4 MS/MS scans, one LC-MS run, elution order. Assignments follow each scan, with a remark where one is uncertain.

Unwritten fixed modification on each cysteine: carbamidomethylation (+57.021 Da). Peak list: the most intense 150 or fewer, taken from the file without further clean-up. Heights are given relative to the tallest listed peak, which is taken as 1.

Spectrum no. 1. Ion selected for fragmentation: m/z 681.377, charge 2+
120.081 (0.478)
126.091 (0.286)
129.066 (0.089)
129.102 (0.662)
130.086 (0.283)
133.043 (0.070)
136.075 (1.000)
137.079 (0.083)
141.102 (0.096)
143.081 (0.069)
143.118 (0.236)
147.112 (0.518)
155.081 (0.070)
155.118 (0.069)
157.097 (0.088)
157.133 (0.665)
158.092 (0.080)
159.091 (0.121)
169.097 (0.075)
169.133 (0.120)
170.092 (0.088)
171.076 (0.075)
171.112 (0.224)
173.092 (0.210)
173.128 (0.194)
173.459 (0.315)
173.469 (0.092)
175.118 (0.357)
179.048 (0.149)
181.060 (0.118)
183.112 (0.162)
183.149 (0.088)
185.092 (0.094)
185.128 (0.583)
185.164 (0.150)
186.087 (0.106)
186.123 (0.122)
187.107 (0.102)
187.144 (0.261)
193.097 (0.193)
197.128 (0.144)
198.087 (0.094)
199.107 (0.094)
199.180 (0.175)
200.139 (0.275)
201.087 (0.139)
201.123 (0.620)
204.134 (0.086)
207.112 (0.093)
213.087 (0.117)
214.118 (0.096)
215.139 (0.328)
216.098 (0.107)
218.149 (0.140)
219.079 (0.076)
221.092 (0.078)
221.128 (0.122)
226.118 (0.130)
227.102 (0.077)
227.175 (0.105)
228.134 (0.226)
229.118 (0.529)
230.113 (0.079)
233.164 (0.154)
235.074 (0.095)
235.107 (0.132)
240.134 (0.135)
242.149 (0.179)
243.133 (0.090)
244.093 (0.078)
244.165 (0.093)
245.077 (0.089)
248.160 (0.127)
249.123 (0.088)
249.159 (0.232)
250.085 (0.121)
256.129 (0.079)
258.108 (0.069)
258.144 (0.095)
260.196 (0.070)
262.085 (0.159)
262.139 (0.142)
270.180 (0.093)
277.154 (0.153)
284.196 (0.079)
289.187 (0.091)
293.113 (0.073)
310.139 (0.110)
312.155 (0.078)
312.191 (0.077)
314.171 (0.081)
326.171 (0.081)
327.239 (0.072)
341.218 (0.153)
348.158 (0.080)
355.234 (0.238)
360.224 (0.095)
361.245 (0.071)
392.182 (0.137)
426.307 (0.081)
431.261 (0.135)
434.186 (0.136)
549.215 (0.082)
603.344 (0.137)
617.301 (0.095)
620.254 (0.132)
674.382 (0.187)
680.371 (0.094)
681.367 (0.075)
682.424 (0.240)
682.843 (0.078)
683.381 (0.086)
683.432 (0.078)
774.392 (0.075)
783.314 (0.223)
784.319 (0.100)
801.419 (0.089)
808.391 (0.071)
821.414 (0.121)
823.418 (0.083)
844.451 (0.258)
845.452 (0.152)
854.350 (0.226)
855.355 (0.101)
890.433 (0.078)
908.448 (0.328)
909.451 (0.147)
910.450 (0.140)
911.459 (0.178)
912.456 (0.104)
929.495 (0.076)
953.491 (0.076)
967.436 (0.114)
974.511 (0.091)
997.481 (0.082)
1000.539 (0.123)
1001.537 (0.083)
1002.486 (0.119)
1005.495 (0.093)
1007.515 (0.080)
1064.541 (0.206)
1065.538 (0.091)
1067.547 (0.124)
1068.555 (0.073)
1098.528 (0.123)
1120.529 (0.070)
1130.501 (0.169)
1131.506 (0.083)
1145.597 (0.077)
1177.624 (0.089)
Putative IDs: {"AILGVSM(ox)ATAAAAAK": "99%"}
Cleavages seen: 12 of 14; Order taken from the database: A1-I2, T9-A10
Annotation: {"129.102": "y1-H2O", "130.086": "y1-NH3", "147.112": "y1", "157.133": "a2", "185.128": "b2", "200.139": "y2-H2O", "201.123": "y2-NH3", "214.118": "int(AAA)", "218.149": "y2", "270.180": "int(LGV)", "284.196": "int(ILG)", "289.187": "y3", "327.239": "a4", "355.234": "b4", "360.224": "y4", "431.261": "y5", "603.344": "y7", "674.382": "y8", "821.414": "y9", "844.451": "y10-CH4SO", "845.452": "y10-CH4SO 13C", "890.433": "y10-H2O", "908.448": "y10", "909.451": "y10 13C", "910.450": "y10 13C2", "1000.539": "y12-CH4SO", "1001.537": "y12-CH4SO 13C", "1007.515": "y11", "1064.541": "y12", "1065.538": "y12 13C", "1177.624": "y13"}

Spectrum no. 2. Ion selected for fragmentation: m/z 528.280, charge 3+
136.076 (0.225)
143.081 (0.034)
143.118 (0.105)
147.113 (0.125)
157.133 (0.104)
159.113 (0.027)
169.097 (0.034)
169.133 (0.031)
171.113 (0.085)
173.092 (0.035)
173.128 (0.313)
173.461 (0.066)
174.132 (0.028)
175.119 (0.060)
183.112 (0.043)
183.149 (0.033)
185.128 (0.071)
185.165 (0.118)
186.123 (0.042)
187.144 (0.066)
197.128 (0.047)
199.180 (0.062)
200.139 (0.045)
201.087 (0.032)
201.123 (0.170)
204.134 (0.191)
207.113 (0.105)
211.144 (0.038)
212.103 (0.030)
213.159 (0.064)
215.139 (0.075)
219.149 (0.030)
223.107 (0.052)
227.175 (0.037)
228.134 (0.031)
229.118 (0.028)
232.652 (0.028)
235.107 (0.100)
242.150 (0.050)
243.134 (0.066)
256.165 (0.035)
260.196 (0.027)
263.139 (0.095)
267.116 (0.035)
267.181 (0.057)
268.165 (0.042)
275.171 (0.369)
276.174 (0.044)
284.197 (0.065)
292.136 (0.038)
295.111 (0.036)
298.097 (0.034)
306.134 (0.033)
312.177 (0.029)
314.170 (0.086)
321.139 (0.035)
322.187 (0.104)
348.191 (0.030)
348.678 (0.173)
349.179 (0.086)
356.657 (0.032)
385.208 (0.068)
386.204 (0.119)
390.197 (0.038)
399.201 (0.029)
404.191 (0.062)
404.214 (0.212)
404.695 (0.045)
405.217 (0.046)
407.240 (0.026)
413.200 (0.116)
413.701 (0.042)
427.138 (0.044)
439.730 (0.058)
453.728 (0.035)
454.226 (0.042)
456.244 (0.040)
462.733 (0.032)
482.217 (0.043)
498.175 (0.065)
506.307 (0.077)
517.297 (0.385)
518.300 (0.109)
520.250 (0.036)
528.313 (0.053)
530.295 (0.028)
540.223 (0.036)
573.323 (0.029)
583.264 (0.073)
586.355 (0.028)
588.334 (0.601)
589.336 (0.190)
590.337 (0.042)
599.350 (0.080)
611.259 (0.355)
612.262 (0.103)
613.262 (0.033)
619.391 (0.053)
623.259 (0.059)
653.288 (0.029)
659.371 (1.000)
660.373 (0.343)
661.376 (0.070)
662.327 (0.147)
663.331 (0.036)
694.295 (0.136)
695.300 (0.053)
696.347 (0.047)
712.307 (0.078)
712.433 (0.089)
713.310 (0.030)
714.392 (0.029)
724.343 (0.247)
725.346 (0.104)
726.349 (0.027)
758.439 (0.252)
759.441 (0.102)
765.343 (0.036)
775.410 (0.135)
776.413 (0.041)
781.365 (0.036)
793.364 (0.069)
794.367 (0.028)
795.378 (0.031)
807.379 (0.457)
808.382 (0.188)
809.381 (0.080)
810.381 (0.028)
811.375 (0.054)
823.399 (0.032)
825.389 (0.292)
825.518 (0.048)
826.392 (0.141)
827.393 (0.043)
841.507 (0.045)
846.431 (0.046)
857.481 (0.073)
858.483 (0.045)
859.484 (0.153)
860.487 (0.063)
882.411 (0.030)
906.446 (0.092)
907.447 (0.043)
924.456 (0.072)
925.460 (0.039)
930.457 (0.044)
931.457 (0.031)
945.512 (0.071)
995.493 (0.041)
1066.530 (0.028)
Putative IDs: {"IAHCEITVAALEAGK": "99%"}
Cleavages seen: 13 of 14; Order taken from the database: I1-A2
Annotation: {"143.081": "int(AA)", "143.118": "int(VA-CO)", "147.113": "y1", "157.133": "a2", "171.113": "int(VA)", "173.092": "int(EA-CO)", "173.128": "int(TV-CO)", "174.132": "int(TV-CO) 13C", "183.112": "int(TV-H2O)", "185.128": "b2", "186.123": "y2-H2O", "187.144": "int(IT-CO)", "197.128": "int(IT-H2O)", "201.087": "int(EA)", "201.123": "int(TV)", "204.134": "y2", "215.139": "int(IT)", "242.150": "int(VAA)", "243.134": "int(EI)", "256.165": "int(AAL)", "275.171": "y3", "276.174": "y3 13C", "298.097": "int(HC)", "306.134": "b5²⁺", "314.170": "int(ALE)", "322.187": "b3", "385.208": "int(AALE)", "386.204": "y4-H2O", "404.191": "b7-H2O²⁺", "404.214": "y4", "404.695": "b7-H2O²⁺ 13C", "405.217": "y4 13C", "413.200": "b7²⁺", "413.701": "b7²⁺ 13C", "427.138": "int(HCE)", "453.728": "b8-H2O²⁺", "462.733": "b8²⁺", "482.217": "b4", "498.175": "int(AHCE)", "517.297": "y5", "518.300": "y5 13C", "540.223": "int(HCEI)", "583.264": "a5", "588.334": "y6", "589.336": "y6 13C", "590.337": "y6 13C2", "611.259": "b5", "612.262": "b5 13C", "613.262": "b5 13C2", "659.371": "y7", "660.373": "y7 13C", "661.376": "y7 13C2", "696.347": "a6", "724.343": "b6", "725.346": "b6 13C", "726.349": "b6 13C2", "758.439": "y8", "759.441": "y8 13C", "807.379": "b7-H2O", "808.382": "b7-H2O 13C", "809.381": "b7-H2O 13C2", "810.381": "b7-H2O 13C3", "825.389": "b7", "826.392": "b7 13C", "827.393": "b7 13C2", "859.484": "y9", "860.487": "y9 13C", "906.446": "b8-H2O", "907.447": "b8-H2O 13C", "924.456": "b8", "925.460": "b8 13C", "995.493": "b9", "1066.530": "b10"}

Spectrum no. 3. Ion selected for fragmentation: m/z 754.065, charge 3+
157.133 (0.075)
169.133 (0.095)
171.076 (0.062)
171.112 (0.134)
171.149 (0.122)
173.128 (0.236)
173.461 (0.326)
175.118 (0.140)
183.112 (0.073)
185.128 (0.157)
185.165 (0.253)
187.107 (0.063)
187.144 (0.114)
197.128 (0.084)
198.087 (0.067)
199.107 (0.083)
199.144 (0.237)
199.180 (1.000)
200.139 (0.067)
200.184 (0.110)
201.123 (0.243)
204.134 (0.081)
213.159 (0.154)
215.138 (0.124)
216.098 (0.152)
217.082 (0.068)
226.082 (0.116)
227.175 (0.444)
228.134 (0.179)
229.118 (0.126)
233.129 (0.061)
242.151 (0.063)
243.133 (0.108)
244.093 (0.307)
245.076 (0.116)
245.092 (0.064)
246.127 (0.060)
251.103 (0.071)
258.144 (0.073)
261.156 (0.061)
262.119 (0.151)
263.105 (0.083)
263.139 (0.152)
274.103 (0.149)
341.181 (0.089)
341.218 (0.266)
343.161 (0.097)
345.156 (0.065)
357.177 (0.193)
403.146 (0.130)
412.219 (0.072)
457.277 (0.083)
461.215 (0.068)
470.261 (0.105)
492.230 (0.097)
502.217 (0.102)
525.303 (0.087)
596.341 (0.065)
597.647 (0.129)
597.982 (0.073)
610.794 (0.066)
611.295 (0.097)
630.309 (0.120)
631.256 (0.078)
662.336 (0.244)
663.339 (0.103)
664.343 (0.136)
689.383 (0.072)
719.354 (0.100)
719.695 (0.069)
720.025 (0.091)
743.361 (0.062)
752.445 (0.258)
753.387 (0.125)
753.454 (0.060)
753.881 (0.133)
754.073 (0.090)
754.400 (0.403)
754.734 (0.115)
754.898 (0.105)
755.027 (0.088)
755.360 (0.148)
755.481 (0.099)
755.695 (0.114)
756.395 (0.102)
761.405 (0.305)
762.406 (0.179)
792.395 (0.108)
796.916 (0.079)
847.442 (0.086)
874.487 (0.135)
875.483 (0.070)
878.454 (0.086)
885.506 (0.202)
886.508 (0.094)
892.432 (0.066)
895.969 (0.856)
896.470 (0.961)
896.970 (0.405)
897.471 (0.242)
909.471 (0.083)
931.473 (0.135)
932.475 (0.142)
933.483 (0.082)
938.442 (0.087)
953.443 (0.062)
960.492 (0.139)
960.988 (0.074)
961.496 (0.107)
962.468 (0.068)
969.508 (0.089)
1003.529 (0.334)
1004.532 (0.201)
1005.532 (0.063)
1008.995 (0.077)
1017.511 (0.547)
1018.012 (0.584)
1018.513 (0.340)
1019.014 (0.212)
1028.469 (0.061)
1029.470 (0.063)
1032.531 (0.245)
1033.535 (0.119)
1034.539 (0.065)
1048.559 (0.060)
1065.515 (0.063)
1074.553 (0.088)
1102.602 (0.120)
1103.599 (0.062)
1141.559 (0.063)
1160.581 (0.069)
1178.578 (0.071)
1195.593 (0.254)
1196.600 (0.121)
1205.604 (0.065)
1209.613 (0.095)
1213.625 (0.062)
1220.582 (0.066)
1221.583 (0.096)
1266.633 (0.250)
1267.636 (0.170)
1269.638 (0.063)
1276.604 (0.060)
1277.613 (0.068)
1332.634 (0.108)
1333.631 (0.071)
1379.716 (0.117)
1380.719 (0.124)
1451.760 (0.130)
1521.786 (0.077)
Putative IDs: {"IINEPTAAALAYGVD(me)KEQSQK": "40%", "IINEPTAAALAYGVDKE(me)QSQK": "40%", "IINEPTAAALAYGVDK(me)EQSQK": "10%"}
The site of the modification is ambiguous.
Annotation under the best match: {"199.180": "a2", "200.184": "a2 13C", "227.175": "b2", "258.144": "y2-NH3", "341.181": "int(PTAA)", "341.218": "b3", "357.177": "int(INE)", "412.219": "int(PTAAA)", "470.261": "b4", "525.303": "int(PTAAAL)", "761.405": "y14²⁺", "796.916": "y15²⁺", "847.442": "y16²⁺", "895.969": "y17²⁺", "896.470": "y17²⁺ 13C", "896.970": "y17²⁺ 13C2", "897.471": "y17²⁺ 13C3", "960.492": "y18²⁺", "960.988": "y18²⁺ 13C", "961.496": "y18²⁺ 13C2", "1008.995": "y19-NH3²⁺", "1017.511": "y19²⁺", "1018.012": "y19²⁺ 13C", "1018.513": "y19²⁺ 13C2", "1019.014": "y19²⁺ 13C3", "1032.531": "y9", "1033.535": "y9 13C", "1034.539": "y9 13C2", "1048.559": "b11-NH3", "1178.578": "y10-NH3", "1195.593": "y10", "1196.600": "y10 13C", "1266.633": "y11", "1267.636": "y11 13C", "1379.716": "y12", "1380.719": "y12 13C", "1521.786": "y14"}

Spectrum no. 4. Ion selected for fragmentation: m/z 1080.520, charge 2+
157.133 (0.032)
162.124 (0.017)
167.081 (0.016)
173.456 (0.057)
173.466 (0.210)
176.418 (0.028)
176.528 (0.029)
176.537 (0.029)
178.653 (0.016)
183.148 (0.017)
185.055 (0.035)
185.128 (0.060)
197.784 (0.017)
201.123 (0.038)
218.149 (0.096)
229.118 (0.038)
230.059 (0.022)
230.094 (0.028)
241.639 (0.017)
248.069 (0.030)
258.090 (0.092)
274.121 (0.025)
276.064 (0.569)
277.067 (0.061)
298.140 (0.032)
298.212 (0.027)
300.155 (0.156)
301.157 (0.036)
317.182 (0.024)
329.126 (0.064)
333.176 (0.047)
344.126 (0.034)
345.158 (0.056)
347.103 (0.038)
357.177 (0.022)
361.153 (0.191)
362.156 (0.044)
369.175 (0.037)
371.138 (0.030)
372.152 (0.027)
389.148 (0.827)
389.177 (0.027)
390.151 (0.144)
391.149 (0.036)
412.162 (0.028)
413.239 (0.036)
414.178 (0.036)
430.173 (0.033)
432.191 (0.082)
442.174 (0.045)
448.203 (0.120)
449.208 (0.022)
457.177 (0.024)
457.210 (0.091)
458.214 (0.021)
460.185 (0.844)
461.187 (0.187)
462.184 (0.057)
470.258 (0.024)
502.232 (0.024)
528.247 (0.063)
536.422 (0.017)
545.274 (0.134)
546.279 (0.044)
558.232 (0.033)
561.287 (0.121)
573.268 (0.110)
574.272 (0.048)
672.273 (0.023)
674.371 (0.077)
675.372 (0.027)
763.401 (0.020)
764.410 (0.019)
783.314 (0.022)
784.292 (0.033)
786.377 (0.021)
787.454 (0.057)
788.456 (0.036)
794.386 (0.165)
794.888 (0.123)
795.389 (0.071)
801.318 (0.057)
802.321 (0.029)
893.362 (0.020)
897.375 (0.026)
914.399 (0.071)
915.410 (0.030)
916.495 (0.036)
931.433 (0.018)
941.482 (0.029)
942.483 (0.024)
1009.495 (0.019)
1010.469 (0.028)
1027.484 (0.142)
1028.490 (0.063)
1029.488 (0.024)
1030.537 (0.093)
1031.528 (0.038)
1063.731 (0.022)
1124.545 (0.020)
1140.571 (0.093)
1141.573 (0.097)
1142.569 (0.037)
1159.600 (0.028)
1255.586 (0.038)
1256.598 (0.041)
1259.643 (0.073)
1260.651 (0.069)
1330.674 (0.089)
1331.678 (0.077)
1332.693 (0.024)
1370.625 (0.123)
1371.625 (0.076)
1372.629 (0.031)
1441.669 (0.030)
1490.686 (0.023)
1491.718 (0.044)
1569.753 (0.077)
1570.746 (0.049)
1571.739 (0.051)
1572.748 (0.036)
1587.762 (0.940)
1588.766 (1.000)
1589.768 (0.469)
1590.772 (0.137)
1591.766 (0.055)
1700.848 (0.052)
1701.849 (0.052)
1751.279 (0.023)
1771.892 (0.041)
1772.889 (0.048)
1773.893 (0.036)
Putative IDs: no confident match

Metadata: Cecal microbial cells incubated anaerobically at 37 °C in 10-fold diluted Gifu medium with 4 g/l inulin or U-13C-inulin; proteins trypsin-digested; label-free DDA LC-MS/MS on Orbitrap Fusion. The protease here was trypsin. Mass spectrometer: Orbitrap Fusion. Fragmentation method: HCD.